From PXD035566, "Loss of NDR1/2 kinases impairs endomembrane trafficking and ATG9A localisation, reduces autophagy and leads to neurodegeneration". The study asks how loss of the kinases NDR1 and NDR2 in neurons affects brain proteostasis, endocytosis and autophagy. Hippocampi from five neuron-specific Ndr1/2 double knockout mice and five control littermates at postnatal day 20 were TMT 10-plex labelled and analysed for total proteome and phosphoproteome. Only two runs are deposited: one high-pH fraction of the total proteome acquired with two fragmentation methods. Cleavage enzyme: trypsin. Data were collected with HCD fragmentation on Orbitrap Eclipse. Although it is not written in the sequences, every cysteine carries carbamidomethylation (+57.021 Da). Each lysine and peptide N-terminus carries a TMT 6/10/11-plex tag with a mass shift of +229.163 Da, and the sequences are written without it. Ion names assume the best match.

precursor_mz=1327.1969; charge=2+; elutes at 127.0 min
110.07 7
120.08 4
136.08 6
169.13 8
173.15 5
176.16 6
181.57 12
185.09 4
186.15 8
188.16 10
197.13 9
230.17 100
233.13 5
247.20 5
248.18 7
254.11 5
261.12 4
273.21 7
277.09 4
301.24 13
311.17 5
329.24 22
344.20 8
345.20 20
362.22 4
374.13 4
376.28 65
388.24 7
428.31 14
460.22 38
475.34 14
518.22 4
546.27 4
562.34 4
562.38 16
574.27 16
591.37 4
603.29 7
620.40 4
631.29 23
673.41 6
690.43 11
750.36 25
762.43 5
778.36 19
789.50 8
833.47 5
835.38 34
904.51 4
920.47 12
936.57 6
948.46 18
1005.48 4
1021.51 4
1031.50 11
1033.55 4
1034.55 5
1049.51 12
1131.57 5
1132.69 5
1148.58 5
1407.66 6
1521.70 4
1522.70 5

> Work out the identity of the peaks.
Imm-F	120.08
internal-PV-CO	169.13
internal-PV	197.13
intact tag	230.17
internal-NPV	311.17
internal-PVF	344.20
b1	345.20
internal-SGDN	374.13
y1	376.28
b2	460.22
y2	475.34
a3	546.27
y3	562.38
b3	574.27
a4	603.29
b4	631.29
y4-NH3	673.41
y4	690.43
a5	750.36
b5	778.36
y5	789.50
b6	835.38
a7	920.47
y6	936.57
b7	948.46
a8	1021.51
b8-H2O	1031.50
b8	1049.51
y8	1132.69
b9	1148.58
b12	1407.66
b13	1521.70
b13 M+1	1522.70

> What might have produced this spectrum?
DDNGFGLTVSGDNPVFVQSVK (prob. 99%)

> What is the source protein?
Rho guanine nucleotide exchange factor 12 (Arhgef12, Q8R4H2), residues 78 to 98.